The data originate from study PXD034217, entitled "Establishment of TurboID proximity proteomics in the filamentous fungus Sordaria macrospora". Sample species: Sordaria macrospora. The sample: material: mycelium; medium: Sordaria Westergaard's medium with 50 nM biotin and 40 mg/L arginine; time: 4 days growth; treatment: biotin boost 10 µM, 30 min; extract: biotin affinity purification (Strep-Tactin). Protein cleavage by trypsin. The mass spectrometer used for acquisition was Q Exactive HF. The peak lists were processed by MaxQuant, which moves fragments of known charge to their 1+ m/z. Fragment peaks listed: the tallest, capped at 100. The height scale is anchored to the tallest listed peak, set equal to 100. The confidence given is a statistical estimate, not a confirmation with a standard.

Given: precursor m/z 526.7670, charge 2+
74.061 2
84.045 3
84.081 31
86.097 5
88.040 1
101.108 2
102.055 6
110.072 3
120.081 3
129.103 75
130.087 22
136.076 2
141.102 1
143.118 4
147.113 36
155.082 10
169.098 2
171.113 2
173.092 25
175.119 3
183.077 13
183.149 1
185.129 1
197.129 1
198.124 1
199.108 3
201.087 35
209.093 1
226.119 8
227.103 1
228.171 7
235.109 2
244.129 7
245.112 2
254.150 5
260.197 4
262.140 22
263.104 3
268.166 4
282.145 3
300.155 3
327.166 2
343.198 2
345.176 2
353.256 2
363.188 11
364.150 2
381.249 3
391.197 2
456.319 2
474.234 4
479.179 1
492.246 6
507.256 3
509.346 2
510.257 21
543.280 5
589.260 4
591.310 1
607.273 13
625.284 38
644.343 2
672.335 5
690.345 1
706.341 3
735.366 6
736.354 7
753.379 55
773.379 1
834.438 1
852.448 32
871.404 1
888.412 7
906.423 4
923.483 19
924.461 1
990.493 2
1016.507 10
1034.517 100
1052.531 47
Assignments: y1 +K = 147.113, y2 +D = 262.140, y3 +T = 363.188, y4 +F = 510.257, y5 +D = 625.284, y6 +K = 753.379, y7 +V = 852.448, y8 +A = 923.483, b2 +EA = 201.087, b3 +V = 300.155, b5 +KD = 543.280, b6 +F = 690.345, b8 +TD = 906.423, y1-18 = 129.103, y1-17 = 130.087, y2-18 = 244.129, y2-17 = 245.112, y3-18 = 345.176, y4-18 = 492.246, y5-18 = 607.273, y6-18 = 735.366, y6-17 = 736.354, y7-18 = 834.438, b2-18 = 183.077, b3-18 = 282.145, b6-18 = 672.335, b7-18 = 773.379, b8-18 = 888.412, a1 = 102.055, a2 = 173.092, parent = 1052.531, internal AV-28 = 143.118, internal AV = 171.113, internal VK = 228.171, internal DF-28 = 235.109, internal DF = 263.104, internal VKD = 343.198, internal DFT = 364.150, internal KDF = 391.197, internal DFTD = 479.179, imm. T = 74.061, imm. E-18 = 84.045, imm. K-17 = 84.081, imm. D = 88.040, imm. K = 101.108, imm. F = 120.081
Leading candidate: EAVKDFTDK - 0.99
Molecular formula: C46H73N11O17
Monoisotopic mass: 1051.5186 Da
Error: +0.8 ppm
Explained intensity: 75%
Bond coverage: 8 of 8
Taxon: Sordaria macrospora
Specificity: one end was not made by the enzyme
Stretches of unproven order: none